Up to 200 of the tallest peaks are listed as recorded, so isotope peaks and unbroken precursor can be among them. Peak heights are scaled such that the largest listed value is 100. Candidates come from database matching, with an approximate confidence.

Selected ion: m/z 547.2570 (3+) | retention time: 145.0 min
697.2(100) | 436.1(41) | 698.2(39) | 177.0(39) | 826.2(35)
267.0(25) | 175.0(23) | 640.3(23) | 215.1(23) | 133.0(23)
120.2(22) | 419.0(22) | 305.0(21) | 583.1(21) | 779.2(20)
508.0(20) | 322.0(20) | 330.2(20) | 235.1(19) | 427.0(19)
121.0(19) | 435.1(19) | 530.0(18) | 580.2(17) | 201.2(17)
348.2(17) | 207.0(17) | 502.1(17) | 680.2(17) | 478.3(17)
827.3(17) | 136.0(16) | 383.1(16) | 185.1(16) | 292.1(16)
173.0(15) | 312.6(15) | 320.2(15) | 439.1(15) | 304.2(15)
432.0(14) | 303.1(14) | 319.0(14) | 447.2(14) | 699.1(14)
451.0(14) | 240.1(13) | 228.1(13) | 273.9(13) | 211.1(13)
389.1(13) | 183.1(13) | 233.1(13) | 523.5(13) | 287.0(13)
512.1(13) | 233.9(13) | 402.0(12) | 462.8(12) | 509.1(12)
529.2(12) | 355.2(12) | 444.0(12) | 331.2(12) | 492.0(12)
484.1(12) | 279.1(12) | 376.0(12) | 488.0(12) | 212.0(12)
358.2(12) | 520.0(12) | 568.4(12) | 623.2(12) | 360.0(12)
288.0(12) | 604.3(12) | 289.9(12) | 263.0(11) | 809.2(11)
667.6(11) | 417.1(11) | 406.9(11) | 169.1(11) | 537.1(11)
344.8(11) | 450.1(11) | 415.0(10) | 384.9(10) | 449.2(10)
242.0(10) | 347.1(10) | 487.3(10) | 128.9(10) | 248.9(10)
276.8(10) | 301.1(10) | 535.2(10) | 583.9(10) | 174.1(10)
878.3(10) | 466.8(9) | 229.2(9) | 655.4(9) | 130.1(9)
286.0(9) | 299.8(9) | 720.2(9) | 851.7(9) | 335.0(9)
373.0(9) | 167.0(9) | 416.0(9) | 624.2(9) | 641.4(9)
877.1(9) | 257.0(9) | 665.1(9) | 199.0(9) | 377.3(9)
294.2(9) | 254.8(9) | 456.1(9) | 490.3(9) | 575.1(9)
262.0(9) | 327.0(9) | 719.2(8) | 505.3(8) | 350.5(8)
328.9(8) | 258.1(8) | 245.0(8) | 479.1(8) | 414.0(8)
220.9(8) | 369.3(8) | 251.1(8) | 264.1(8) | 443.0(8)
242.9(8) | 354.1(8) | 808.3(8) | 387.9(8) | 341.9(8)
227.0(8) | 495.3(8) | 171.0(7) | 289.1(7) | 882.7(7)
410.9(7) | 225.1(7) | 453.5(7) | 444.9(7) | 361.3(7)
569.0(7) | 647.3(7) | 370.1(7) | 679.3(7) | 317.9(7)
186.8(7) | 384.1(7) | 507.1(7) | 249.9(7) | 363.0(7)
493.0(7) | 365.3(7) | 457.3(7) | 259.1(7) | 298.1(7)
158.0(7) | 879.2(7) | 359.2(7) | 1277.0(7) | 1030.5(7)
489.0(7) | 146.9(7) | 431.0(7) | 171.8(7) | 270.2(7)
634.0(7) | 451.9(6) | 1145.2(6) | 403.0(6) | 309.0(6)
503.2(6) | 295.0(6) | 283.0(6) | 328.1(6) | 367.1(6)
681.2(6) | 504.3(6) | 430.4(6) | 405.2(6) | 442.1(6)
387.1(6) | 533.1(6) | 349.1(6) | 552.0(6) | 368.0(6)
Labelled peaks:
- y1-NH3, 158.0
- a2, 173.0
- y1, 175.0
- y2, 322.0
- y3, 436.1
- y8++, 487.3
- b4, 495.3
- b10++, 529.2
- y4, 583.1
- y4 iso1, 583.9
- y5, 640.3
- y5 iso1, 641.4
- y6, 697.2
- y6 iso1, 698.2
- y12++, 720.2
- y7, 826.2
- y7 iso1, 827.3
Putative peptide: ISFFDGFEGGFNFR, 0.99
PTMs: none; Mass error: +1.5 ppm; Matched intensity: 17%; Cleavages seen: 10 of 13; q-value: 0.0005; Protein: Laminin subunit alpha-4 (LAMA4, Q16363); Precursor neutral mass: 1638.749 Da; Residues whose order the peaks leave open: I1-S2, D5-G6

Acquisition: Species sampled: Homo sapiens. Protease used: trypsin. Which instrument? Orbitrap Fusion Lumos. Fragment masses are of low resolution, good to about 0.5 m/z.